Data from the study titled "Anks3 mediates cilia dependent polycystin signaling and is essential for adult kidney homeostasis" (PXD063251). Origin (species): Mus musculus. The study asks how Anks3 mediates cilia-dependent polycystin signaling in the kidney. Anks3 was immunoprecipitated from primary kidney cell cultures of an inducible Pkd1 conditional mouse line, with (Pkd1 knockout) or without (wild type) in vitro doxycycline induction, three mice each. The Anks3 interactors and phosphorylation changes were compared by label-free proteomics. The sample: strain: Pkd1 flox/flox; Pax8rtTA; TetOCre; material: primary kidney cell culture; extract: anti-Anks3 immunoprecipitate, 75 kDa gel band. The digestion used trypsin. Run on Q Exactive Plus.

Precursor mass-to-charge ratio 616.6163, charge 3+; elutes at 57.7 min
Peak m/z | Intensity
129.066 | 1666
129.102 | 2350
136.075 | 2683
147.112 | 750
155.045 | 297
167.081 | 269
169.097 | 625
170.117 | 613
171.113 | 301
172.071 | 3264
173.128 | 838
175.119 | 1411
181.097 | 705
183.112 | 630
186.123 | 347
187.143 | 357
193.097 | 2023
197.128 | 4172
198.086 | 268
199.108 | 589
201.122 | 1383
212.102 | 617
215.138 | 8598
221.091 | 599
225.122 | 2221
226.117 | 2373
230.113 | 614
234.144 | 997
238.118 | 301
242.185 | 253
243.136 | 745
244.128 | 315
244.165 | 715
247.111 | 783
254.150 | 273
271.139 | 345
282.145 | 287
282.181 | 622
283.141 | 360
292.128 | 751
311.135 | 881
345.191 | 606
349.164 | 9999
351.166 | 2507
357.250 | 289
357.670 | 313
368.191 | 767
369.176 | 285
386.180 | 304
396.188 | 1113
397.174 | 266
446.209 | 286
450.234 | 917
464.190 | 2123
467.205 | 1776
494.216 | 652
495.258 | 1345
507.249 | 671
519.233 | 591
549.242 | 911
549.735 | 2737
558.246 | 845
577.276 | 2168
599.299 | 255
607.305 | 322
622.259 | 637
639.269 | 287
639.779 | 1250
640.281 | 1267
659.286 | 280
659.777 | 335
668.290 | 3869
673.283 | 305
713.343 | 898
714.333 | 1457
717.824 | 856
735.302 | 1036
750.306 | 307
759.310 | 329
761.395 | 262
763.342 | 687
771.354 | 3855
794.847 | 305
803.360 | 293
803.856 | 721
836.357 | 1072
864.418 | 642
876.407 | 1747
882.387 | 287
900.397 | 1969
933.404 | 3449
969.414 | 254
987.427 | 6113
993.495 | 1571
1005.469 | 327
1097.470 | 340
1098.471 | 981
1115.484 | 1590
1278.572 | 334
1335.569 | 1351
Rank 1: EIGNVGYQSEGHLDC[+71.0371]R (medium)
Assignments:
- 175.119: y1
- 349.164: y2
- 464.190: y3
- 577.276: y4
- 714.333: y5
- 357.670: y5++
- 771.354: y6
- 386.180: y6++
- 900.397: y7
- 987.427: y8
- 494.216: y8++
- 1115.484: y9
- 558.246: y9++
- 639.779: y10++
- 1335.569: y11
- 668.290: y11++
- 717.824: y12++
- 803.360: y14++
- 243.136: b2
- 882.387: y7-H2O
- 969.414: y8-H2O
- 1097.470: y9-H2O
- 1098.471: y9-NH3
- 549.242: y9-H2O++
- 549.735: y9-NH3++
- 659.286: y11-H2O++
- 659.777: y11-NH3++
- 794.847: y14-NH3++
- 225.122: b2-H2O
- 282.145: b3-H2O
- 396.188: b4-H2O
- 397.174: b4-NH3
- 495.258: b5-H2O
- 215.138: a2
- 171.113: internal-IG
- 172.071: internal-GN
- 193.097: internal-GY-CO
- 221.091: internal-GY
- 271.139: internal-GNV
- 292.128: internal-YQ
- 136.075: Imm-Y
- 640.281: y10++ isotope